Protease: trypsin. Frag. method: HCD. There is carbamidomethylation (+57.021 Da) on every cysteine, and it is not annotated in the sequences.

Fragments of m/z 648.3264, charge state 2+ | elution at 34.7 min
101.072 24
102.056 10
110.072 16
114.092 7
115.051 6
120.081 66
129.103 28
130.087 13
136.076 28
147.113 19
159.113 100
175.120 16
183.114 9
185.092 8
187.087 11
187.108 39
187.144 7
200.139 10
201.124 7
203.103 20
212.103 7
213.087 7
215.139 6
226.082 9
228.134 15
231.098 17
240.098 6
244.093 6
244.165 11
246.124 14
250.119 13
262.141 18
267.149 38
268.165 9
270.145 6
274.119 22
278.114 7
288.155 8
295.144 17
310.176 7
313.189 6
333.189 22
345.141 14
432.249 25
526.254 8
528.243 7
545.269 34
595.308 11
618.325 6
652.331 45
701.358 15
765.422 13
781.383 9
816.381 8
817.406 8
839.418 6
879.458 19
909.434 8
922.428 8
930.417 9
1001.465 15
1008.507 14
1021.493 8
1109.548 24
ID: SVTENIGYGLDK
P(correct): 99%
Modified residues: none | Chemical formula: C56H90N14O21 | Monoisotopic mass: 1294.6405 Da | Matched intensity: 44% | Cleavages seen: 9 of 11 | Order taken from the database: S1-V2, G9-L10
Labelled peaks:
| m/z | ion |
|---|---|
| 102.056 | imm E |
| 129.103 | y1-H2O+ |
| 130.087 | y1-NH3+ |
| 136.076 | imm Y |
| 147.113 | y1+ |
| 159.113 | a2+ |
| 187.108 | b2+ |
| 262.141 | y2+ |
| 270.145 | b3-H2O+ |
| 278.114 | int. GYG |
| 288.155 | b3+ |
| 345.141 | int. TEN |
| 432.249 | y4+ |
| 595.308 | y5+ |
| 652.331 | y6+ |
| 701.358 | b7+ |
| 765.422 | y7+ |
| 879.458 | y8+ |
| 1008.507 | y9+ |
| 1109.548 | y10+ |
Probable co-eluting peptide: FFANDGVPDTGR/2 at m/z 648.31, with y1+ 175.120, b2+ 295.144, y3+ 333.189, y5+ 545.269, y8+ 816.381, y10+ 1001.465